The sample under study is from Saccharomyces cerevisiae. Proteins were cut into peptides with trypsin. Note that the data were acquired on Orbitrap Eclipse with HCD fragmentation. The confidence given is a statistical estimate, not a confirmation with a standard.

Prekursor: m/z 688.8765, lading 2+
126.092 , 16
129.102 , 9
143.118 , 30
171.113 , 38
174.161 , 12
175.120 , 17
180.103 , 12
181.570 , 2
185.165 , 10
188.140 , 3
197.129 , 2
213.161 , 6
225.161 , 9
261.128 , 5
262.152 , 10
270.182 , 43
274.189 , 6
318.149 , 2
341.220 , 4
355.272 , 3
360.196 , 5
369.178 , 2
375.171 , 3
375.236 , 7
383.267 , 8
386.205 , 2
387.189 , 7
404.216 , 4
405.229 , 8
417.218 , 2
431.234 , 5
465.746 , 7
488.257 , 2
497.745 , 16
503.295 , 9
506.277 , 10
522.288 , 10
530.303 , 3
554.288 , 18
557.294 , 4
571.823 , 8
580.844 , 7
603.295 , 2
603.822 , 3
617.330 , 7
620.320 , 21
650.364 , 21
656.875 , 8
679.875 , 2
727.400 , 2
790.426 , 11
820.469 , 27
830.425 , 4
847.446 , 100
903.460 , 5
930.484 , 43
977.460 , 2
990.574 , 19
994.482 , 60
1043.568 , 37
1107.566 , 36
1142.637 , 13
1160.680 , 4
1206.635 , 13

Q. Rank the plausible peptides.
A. AVVLM(+15.99)GK(+42.01)NTMVR
Assignment confidence: 0.99
Alternatives: -

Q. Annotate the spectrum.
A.
y7	847.446
y8	994.482
y8-CH4SO	930.484
b3	270.182
b2	171.113
y9-CH4SO	1043.568
y9	1107.566
a2	143.118
y5	620.320
y9^2	554.288
y1	175.120
y8^2	497.745
immonium K(ac)-NH3	126.092
y10	1206.635
y10-CH4SO	1142.637
y6	790.426
int VL-CO	185.165
y9-CH4SO^2	522.288
y4	506.277
b4	383.267
y10-CH4SO^2	571.823
y3	405.229
p-CH4SO^2	656.875
y8-CH4SO^2	465.746
int VL	213.161
y2	274.189
int LM(+15.99)	261.128
int VLM(+15.99)	360.196
y7-NH3	830.425
y10^2	603.822
a4	355.272
int M(+15.99)GK(+42.01)	375.171
b5	530.303
int LM(+15.99)G	318.149
int LM(+15.99)GK(+42.01)	488.257
int VLM(+15.99)G	417.218
int K(+42.01)NT	386.205
p-H2O^2	679.875
y5-NH3	603.295
y8-NH3	977.460

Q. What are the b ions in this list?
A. b2, b3, b4 and b5.

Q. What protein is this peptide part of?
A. Large ribosomal subunit protein uL10 (RPP0, P05317), residues 49 to 60.

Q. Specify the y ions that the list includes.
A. y1, y2, y3, y4, y5, y6, y7, y8, y9 and y10.

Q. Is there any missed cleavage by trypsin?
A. Zero missed sites.